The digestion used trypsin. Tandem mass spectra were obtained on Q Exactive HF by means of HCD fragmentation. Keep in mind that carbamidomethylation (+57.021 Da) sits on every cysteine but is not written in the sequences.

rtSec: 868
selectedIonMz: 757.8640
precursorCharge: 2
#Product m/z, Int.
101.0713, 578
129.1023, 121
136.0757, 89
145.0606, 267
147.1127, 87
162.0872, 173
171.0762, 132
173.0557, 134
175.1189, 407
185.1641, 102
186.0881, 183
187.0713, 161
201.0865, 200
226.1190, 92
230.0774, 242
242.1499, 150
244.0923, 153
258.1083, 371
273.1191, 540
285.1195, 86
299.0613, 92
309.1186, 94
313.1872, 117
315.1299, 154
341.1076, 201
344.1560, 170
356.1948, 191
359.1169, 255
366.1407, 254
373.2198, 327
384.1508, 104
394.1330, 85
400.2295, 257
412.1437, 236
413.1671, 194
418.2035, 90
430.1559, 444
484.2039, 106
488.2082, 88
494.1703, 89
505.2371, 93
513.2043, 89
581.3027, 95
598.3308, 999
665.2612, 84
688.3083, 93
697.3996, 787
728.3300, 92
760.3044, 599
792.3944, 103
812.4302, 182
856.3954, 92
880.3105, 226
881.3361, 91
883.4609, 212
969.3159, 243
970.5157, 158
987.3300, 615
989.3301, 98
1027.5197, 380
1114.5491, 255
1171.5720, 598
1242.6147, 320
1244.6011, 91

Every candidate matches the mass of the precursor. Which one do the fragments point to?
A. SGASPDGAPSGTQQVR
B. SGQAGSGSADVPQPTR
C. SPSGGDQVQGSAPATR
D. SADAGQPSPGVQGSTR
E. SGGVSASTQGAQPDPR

Option B, SGQAGSGSADVPQPTR.

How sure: 99%
Peak assignments:
Imm-Q 101.0713
b2+ 145.0606
y1+ 175.1189
int GQ 186.0881
int AD 187.0713
int PQ 226.1190
b3+ 273.1191
b4+ 344.1560
y3-NH3+ 356.1948
y3+ 373.2198
b5-NH3+ 384.1508
b6+ 488.2082
y5-NH3+ 581.3027
y5+ 598.3308
y6+ 697.3996
y7+ 812.4302
y8+ 883.4609
y10+ 1027.5197
y11+ 1114.5491
y12+ 1171.5720
y13+ 1242.6147